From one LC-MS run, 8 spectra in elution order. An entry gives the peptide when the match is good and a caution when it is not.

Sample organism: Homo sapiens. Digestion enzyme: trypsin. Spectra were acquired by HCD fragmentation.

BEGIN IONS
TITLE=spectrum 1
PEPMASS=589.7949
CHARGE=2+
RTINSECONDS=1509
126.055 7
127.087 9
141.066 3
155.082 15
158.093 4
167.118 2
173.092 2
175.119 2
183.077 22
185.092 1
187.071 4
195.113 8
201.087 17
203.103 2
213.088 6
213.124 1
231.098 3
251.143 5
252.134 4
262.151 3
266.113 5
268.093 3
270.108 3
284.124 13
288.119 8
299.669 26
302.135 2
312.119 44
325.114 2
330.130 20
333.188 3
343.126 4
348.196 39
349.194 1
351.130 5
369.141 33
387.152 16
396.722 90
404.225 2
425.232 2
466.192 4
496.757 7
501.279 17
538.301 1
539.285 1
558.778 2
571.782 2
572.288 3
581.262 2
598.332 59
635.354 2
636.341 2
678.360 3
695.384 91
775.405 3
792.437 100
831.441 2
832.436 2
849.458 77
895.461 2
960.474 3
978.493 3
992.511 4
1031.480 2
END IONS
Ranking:
  [+42.0106]-GTEGPPPPAASR	99%
Molecular formula: C50H79N15O18
Theoretical neutral mass: 1177.5728 Da
Precursor mass error: +2.1 ppm
Fragment assignments: internal-GP-28 (127.087); internal-GP (155.082); y1-17 (158.093); internal-PP-28 (167.118); a2 (173.092); y1 (175.119); b2-18 (183.077); internal-EG (187.071); internal-PP (195.113); b2 (201.087); internal-TE-28 (203.103); internal-TE-18 (213.088); internal-TE (231.098); internal-GPP (252.134); y2 (262.151); internal-EGP-18 (266.113); internal-TEG-18 (270.108); internal-EGP (284.124); internal-TEG (288.119); y6^2 (299.669); a3 (302.135); b3-18 (312.119); b3 (330.130); y3 (333.188); y7^2 (348.196); b4-18 (369.141); b4 (387.152); y8^2 (396.722); y4 (404.225); y9^2 (425.232); b5-18 (466.192); y5 (501.279); b6 (581.262); y6 (598.332); y7-17 (678.360); y7 (695.384); y8-17 (775.405); y8 (792.437); y9-18 (831.441); y9-17 (832.436); y9 (849.458); y10 (978.493)

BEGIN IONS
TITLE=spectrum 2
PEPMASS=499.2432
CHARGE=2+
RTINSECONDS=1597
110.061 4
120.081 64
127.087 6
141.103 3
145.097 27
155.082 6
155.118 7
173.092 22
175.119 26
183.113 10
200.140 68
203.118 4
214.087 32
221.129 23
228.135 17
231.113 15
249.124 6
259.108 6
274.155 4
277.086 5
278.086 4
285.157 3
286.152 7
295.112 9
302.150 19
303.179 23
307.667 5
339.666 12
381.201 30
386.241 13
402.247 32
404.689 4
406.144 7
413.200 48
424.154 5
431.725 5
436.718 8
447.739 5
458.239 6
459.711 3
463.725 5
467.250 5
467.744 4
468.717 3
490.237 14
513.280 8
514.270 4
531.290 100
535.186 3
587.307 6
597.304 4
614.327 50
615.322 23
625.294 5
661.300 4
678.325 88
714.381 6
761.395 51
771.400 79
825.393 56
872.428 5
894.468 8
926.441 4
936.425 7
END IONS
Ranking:
  ATFM[+15.9949]EVQR	99%
Molecular formula: C42H68N12O14S
Theoretical neutral mass: 996.4699 Da
Precursor mass error: +2.0 ppm
Fragment assignments: immonium F (120.081); a2 (145.097); b2-18 (155.082); b2 (173.092); y1 (175.119); internal-VQ-28 (200.140); internal-TF-28 (221.129); internal-VQ (228.135); internal-TF-18 (231.113); internal-TF (249.124); internal-M[+15.9949]E (277.086); y2-17 (286.152); internal-FM[+15.9949] (295.112); b3-18 (302.150); y2 (303.179); y5-64^2 (307.667); y5^2 (339.666); y6-64^2 (381.201); y3 (402.247); y6-17^2 (404.689); internal-FM[+15.9949]E-18 (406.144); y6^2 (413.200); internal-FM[+15.9949]E (424.154); y7-64^2 (431.725); y7^2 (463.725); precursor-18^2 (490.237); y4-18 (513.280); y4 (531.290); y5-64 (614.327); y5-17 (661.300); y5 (678.325); y6-64 (761.395); y6 (825.393); y7 (926.441)

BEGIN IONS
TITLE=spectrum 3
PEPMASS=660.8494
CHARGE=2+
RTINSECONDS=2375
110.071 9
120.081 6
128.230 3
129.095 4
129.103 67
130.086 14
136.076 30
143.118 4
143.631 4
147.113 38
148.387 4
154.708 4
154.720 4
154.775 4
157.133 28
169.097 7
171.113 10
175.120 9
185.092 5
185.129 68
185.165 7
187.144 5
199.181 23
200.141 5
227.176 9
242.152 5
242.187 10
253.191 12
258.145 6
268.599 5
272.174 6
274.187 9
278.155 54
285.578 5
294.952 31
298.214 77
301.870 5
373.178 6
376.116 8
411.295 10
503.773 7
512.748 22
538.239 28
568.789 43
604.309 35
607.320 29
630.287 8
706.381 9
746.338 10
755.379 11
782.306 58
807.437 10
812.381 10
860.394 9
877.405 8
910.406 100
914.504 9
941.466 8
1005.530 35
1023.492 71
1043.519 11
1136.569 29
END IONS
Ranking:
  LAILKEDMEMK	99%
Molecular formula: C57H101N13O18S2
Theoretical neutral mass: 1319.6829 Da
Precursor mass error: +1.0 ppm
Fragment assignments: y1-18 (129.103); y1-17 (130.086); y1 (147.113); a2 (157.133); b2 (185.129); internal-IL-28 (199.181); internal-IL (227.176); internal-LK (242.187); internal-KE (258.145); y2 (278.155); b3 (298.214); internal-EDM (376.116); b4 (411.295); y4 (538.239); y9^2 (568.789); y10^2 (604.309); y6 (782.306); y7 (910.406); b8 (914.504); y8 (1023.492); y9 (1136.569)

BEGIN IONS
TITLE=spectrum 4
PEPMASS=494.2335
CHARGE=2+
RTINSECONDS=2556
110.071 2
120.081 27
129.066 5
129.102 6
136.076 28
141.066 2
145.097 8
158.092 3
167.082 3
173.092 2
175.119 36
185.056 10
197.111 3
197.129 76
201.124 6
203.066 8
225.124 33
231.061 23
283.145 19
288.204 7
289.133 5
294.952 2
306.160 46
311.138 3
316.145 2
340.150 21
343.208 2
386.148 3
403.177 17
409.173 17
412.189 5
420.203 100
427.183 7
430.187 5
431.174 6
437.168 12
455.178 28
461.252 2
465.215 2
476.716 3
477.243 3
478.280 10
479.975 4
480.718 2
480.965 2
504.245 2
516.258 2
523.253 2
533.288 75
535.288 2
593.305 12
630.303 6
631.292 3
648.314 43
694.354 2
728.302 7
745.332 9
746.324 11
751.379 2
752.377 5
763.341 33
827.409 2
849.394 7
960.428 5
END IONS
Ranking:
  [-17.0265]-QLDDLNMR	99%
Molecular formula: C40H66N12O15S
Theoretical neutral mass: 986.4491 Da
Precursor mass error: +3.4 ppm
Fragment assignments: y1-17 (158.092); y1 (175.119); a2 (197.129); internal-DD-28 (203.066); b2 (225.124); internal-DD (231.061); y2-17 (289.133); y2 (306.160); y5-17^2 (316.145); b3 (340.150); y3-17 (403.177); y3 (420.203); a4 (427.183); b4-18 (437.168); b4 (455.178); y4-17 (516.258); y4 (533.288); y5-18 (630.303); y5-17 (631.292); y5 (648.314); y6-18 (745.332); y6 (763.341)

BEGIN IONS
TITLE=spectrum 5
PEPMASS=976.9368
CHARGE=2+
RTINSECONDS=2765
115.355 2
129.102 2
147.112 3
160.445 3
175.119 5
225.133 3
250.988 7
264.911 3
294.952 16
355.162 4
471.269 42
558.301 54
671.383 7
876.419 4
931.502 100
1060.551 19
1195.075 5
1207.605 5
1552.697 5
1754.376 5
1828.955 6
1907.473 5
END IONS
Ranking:
  DGLNDDDFEPYLSPQAR as its M+1 isotope	80%
  DGLN[+0.9840]DDDFEPYLSPQAR	10%
The extra dalton could be deamidation or an isotope peak.
Fragment assignments under the best match: y1 (175.119); y4 (471.269); y5 (558.301); y6 (671.383); y8 (931.502); y9 (1060.551); y10 (1207.605); y13 (1552.697)

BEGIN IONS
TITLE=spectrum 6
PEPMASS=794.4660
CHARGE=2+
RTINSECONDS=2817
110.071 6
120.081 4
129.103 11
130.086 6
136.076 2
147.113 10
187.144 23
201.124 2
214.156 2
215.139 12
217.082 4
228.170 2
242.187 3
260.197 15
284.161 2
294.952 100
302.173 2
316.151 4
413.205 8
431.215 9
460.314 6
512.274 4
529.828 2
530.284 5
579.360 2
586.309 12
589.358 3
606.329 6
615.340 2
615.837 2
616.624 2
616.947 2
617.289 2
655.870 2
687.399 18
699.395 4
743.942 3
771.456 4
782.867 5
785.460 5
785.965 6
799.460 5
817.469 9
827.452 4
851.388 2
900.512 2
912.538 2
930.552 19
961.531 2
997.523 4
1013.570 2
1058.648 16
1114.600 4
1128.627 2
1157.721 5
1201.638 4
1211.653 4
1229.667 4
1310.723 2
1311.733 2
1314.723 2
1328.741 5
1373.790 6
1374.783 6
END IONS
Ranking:
  TLSEVKLEVETVIK	99%
Molecular formula: C71H126N16O24
Theoretical neutral mass: 1586.9131 Da
Precursor mass error: +2.7 ppm
Fragment assignments: y1-18 (129.103); y1-17 (130.086); y1 (147.113); a2 (187.144); internal-LS (201.124); b2 (215.139); internal-SE (217.082); internal-VK (228.170); y2-18 (242.187); y2 (260.197); b3-18 (284.161); b3 (302.173); internal-SEV (316.151); b4-18 (413.205); b4 (431.215); y4 (460.314); b5-18 (512.274); y9^2 (529.828); b5 (530.284); y10^2 (579.360); y5 (589.358); b11-18^2 (606.329); b11^2 (615.340); b11^2+i (615.837); b12-18^2 (655.870); y12^2 (687.399); y13^2 (743.942); b7 (771.456); precursor-18^2 (785.460); precursor-18^2+i (785.965); y7-18 (799.460); y7 (817.469); b8 (900.512); y8-18 (912.538); y8 (930.552); y9 (1058.648); b10 (1128.627); y10 (1157.721); b11-18 (1211.653); b11 (1229.667); b12-18 (1310.723); b12-18+i (1311.733); b12 (1328.741); y12 (1373.790); y12+i (1374.783)

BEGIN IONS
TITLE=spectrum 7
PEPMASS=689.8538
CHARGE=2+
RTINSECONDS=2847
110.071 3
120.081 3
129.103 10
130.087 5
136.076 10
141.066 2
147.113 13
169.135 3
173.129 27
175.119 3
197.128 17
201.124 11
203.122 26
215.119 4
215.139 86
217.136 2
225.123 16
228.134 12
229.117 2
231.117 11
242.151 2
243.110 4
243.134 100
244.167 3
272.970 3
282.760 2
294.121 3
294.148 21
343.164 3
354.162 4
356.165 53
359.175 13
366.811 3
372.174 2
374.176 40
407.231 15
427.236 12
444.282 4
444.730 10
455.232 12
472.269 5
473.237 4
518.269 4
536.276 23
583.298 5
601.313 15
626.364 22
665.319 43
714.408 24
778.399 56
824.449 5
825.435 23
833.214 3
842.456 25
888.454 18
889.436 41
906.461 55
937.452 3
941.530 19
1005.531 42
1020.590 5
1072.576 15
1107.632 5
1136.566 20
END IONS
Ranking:
  ELMVQLEELM[+15.9949]K	99%
Molecular formula: C59H103N13O20S2
Theoretical neutral mass: 1377.6884 Da
Precursor mass error: +3.4 ppm
Fragment assignments: y1-18 (129.103); y1-17 (130.087); y1 (147.113); internal-MV-28 (203.122); a2 (215.139); b2-18 (225.123); internal-VQ (228.134); internal-MV (231.117); internal-QL (242.151); b2 (243.134); y2 (294.148); b3-18 (356.165); internal-MVQ (359.175); internal-LEE (372.174); b3 (374.176); y3 (407.231); y7-18^2 (444.730); b4-18 (455.232); b4 (473.237); y4-18 (518.269); y4 (536.276); b5-18 (583.298); y5 (665.319); y6-64 (714.408); y6 (778.399); y7-18 (888.454); y7-17 (889.436); y7 (906.461); y8-64 (941.530); y8 (1005.531); y9-64 (1072.576); y9 (1136.566)

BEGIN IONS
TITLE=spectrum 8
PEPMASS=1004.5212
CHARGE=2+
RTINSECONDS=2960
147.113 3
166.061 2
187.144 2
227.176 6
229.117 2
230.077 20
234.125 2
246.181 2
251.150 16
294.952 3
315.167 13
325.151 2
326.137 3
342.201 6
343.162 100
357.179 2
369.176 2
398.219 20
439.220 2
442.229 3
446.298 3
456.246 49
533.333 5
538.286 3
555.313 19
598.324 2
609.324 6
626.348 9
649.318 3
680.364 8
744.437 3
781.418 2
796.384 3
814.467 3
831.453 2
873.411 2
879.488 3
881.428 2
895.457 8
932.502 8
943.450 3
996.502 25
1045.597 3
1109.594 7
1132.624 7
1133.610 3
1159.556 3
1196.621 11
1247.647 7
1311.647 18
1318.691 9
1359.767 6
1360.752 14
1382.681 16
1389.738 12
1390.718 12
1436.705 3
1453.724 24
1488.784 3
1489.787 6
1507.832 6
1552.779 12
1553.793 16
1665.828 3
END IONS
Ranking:
  NDLLVAADSITNTM[+15.9949]SSLVK	99%
Molecular formula: C84H146N22O32S
Theoretical neutral mass: 2007.0194 Da
Precursor mass error: +4.2 ppm
Fragment assignments: y1 (147.113); internal-LL (227.176); internal-DL (229.117); b2 (230.077); y2 (246.181); a3 (315.167); b3-18 (325.151); b3-17 (326.137); internal-DLL (342.201); b3 (343.162); internal-VAAD (357.179); b4-17 (439.220); y4 (446.298); b4 (456.246); y5 (533.333); b5-17 (538.286); b5 (555.313); b6-17 (609.324); b6 (626.348); y6 (680.364); y7 (781.418); y8-64 (831.453); b9-18 (881.428); y8 (895.457); y9-64 (932.502); y9 (996.502); y10 (1109.594); y11-64 (1132.624); y11 (1196.621); y12-64 (1247.647); y12 (1311.647); y13-64 (1318.691); y13 (1382.681); y14-17 (1436.705); y14 (1453.724); y15-64 (1488.784); y15-64+i (1489.787); y15 (1552.779); y15+i (1553.793)